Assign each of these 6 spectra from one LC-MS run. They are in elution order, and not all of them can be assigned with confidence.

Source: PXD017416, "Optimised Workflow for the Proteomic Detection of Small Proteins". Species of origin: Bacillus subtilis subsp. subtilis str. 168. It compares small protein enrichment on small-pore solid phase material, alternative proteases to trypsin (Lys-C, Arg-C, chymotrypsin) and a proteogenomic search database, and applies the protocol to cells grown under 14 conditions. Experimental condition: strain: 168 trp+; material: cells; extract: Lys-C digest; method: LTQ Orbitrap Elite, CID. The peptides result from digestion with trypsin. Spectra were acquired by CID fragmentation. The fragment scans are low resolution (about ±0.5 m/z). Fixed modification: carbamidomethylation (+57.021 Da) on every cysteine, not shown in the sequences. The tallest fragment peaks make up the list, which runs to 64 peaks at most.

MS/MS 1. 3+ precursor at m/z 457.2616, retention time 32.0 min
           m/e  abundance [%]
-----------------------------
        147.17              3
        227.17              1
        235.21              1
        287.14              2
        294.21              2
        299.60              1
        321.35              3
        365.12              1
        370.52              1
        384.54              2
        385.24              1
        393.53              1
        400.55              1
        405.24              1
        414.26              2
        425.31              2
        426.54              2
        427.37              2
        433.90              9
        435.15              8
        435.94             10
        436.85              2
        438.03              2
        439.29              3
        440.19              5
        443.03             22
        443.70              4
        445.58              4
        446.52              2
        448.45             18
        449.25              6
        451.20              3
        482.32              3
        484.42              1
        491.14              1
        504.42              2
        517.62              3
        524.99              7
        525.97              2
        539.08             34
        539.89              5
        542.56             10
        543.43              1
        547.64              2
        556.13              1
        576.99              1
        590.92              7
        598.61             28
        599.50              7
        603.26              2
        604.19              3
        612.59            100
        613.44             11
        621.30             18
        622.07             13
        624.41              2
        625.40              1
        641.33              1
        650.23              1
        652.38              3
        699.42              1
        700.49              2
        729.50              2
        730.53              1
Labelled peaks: y_1 = 147.17, y_2 = 294.21, b_5^2+ = 321.35, b_7^2+ = 433.90, y_7^2+ = 443.03, b_8^2+ = 482.32, y_4 = 504.42, b_9^2+ = 539.08, y_9^2+ = 542.56, b_10^2+ = 612.59
Peptide: [+43.0058]-SRPTRPQPLFK, very likely, 85%
Backbone bonds with an ion: 7 of 10 | Protein match: CTP synthase (pyrG, P13242) | Species: Bacillus subtilis | Precursor neutral mass: 1368.763 Da | Stretches of unproven order: S1-R2, P3-T4, P6-Q7

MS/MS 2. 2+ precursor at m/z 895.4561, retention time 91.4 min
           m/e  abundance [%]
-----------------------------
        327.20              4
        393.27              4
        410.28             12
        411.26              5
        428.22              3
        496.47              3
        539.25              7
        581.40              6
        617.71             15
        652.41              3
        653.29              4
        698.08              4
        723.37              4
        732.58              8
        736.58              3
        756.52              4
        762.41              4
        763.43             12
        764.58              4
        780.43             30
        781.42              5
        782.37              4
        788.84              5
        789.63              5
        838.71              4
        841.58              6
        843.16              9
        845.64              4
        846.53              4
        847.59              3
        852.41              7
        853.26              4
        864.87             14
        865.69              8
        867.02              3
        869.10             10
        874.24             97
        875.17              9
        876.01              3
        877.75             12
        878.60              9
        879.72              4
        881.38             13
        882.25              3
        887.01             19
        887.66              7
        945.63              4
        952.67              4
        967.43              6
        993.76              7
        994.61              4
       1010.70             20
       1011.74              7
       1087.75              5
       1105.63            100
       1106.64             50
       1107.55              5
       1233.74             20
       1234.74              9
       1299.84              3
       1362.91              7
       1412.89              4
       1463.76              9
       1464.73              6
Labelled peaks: b_3 = 327.20, b_4-H2O = 410.28, b_4 = 428.22, y_5 = 581.40, y_11^2+ = 617.71, y_6 = 652.41, y_13^2+ = 732.58, y_7-H2O = 762.41, y_7-NH3 = 763.43, y_7 = 780.43, y_7 iso1 = 781.42, y_15^2+ = 845.64, b_8-H2O = 877.75, b_9-NH3 = 993.76, b_9-NH3 iso1 = 994.61, b_9 = 1010.70, b_9 iso1 = 1011.74, y_10 = 1105.63, y_10 iso1 = 1106.64, y_11 = 1233.74, y_11 iso1 = 1234.74, y_13 = 1463.76, y_13 iso1 = 1464.73
Peptide: [+43.0058]-GLLTEKPLDQASESMK, likely, 80%
Precursor neutral mass: 1788.898 Da

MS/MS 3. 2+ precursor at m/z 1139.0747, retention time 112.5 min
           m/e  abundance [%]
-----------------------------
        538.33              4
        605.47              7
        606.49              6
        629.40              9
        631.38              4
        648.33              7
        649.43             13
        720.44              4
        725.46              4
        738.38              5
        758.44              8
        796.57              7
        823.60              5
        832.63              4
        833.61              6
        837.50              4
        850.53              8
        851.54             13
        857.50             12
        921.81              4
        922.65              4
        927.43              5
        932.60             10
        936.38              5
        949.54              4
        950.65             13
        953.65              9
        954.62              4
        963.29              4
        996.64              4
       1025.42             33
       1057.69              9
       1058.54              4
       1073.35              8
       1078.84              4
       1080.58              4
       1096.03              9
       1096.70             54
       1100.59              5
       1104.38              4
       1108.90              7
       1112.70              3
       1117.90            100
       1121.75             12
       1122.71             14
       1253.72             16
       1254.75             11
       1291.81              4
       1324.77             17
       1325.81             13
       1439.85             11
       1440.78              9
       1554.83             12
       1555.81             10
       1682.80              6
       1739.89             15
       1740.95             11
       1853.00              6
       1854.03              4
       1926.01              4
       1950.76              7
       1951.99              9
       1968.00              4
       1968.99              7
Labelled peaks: b_5 = 538.33, y_5 = 629.40, y_13^2+ = 720.44, y_6 = 758.44, y_7 = 857.50, b_9-NH3 = 936.38, b_9 = 953.65, b_9 iso1 = 954.62, a_10 = 996.64, y_19^2+ = 1025.42, y_9 = 1057.69, y_9 iso1 = 1058.54, b_11 = 1121.75, y_11 = 1253.72, y_11 iso1 = 1254.75, y_12 = 1324.77, y_12 iso1 = 1325.81, y_13 = 1439.85, y_13 iso1 = 1440.78, y_14 = 1554.83, y_14 iso1 = 1555.81, y_15 = 1682.80, y_16 = 1739.89, y_16 iso1 = 1740.95, y_18 = 1951.99, b_19 = 1968.00
Peptide: [+43.0058]-GQPVLGKDDAPVTVVEFGDYK, very likely, 85%
Backbone bonds with an ion: 14 of 20 | Protein match: Disulfide bond formation protein D (bdbD, O32218) | Species: Bacillus subtilis | Precursor neutral mass: 2276.135 Da | Stretches of unproven order: G1-Q2, V4-L5, T13-V14, F17-D19, Y20-K21

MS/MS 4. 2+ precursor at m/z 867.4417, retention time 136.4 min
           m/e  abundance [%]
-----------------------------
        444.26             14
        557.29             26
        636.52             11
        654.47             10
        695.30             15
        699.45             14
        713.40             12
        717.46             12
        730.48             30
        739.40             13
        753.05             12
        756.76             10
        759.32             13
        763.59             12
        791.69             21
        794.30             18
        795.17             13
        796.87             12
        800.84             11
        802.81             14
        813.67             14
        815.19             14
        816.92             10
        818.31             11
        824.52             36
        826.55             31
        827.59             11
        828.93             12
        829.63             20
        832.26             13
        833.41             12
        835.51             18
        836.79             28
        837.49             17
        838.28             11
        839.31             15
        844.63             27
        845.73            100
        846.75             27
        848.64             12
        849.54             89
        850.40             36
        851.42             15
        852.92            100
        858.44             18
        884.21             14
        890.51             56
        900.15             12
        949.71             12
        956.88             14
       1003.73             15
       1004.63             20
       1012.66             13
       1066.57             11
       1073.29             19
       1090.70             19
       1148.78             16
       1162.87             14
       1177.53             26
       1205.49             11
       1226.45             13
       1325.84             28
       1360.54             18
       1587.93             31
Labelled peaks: b_4 = 444.26, b_5 = 557.29, b_7-H2O or y_6-NH3 = 713.40, y_6 = 730.48, b_8-H2O = 826.55, b_8-H2O iso1 = 827.59, b_8 = 844.63, precursor-H2O^2+ = 858.44, y_7 = 890.51, y_8 = 1003.73, b_9 = 1004.63, y_9 = 1090.70, y_10 = 1177.53, b_12 = 1360.54, b_14 = 1587.93
Peptide: [+43.0058]-SLAEISSLCQDLQVK, very likely, 85%
Backbone bonds with an ion: 8 of 14 | Protein match: Acetoin utilization protein AcuB (acuB, P39066) | Species: Bacillus subtilis | Precursor neutral mass: 1732.869 Da | Stretches of unproven order: S1-E4, Q10-L12, Q13-V14

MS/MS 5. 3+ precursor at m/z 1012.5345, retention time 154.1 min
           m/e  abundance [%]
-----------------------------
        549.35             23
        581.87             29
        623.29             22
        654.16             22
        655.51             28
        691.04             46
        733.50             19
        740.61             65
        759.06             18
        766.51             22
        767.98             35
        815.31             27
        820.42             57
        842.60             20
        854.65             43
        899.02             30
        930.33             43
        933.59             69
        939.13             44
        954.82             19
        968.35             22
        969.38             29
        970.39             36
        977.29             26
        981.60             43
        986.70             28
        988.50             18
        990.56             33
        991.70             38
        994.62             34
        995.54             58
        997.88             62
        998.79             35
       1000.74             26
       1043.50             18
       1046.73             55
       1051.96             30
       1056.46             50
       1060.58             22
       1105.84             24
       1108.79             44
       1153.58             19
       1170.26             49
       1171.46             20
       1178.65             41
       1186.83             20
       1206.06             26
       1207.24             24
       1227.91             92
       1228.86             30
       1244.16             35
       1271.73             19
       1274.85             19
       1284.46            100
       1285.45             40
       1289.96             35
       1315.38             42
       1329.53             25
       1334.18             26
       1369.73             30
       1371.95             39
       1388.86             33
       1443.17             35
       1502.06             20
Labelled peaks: y_5 = 549.35, b_5 = 623.29, y_7 = 733.50, b_13-H2O^2+ = 759.06, b_13^2+ = 767.98, y_8 = 820.42, y_9 = 933.59, b_16^2+ = 939.13, b_8-H2O = 969.38, b_17-H2O^2+ = 986.70, b_17^2+ = 995.54, y_10 = 1046.73, b_18^2+ = 1051.96, b_19^2+ = 1108.79, b_22^2+ = 1244.16, y_12 = 1274.85, y_24^2+ = 1315.38, b_24^2+ = 1329.53, y_25^2+ = 1371.95, y_13 = 1388.86, y_14 = 1502.06
Peptide: [+43.0058]-HLLTDVHQPYGTEINDILLSALGLTMK, toss-up, 55%
Precursor neutral mass: 3034.582 Da

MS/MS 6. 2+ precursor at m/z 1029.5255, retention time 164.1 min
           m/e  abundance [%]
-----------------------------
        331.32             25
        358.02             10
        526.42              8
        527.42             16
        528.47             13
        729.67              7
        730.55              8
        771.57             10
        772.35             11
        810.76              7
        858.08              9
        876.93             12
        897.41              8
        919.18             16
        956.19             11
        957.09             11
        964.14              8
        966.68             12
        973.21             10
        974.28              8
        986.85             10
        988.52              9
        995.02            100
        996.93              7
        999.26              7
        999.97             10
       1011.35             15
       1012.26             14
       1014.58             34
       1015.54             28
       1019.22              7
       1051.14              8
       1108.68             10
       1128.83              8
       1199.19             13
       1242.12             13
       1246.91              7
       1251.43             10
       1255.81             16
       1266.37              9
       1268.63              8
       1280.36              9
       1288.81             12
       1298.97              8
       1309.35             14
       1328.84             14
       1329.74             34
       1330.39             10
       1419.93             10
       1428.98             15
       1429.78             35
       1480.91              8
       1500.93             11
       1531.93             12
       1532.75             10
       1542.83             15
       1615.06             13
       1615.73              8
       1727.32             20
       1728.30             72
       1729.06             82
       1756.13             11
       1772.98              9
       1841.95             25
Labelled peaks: y_3 = 331.32, b_5 = 527.42, y_7 = 729.67, b_7 = 771.57, y_8-H2O = 810.76, y_10-H2O = 996.93, y_10 = 1014.58, y_10 iso1 = 1015.54, b_12 = 1329.74, b_13 = 1428.98, y_14 = 1531.93, y_14 iso1 = 1532.75, b_15 = 1615.06, b_16 = 1728.30
Peptide: [+43.0058]-AIEAVDECLGEVVDAILAK, toss-up, 40%
Precursor neutral mass: 2057.036 Da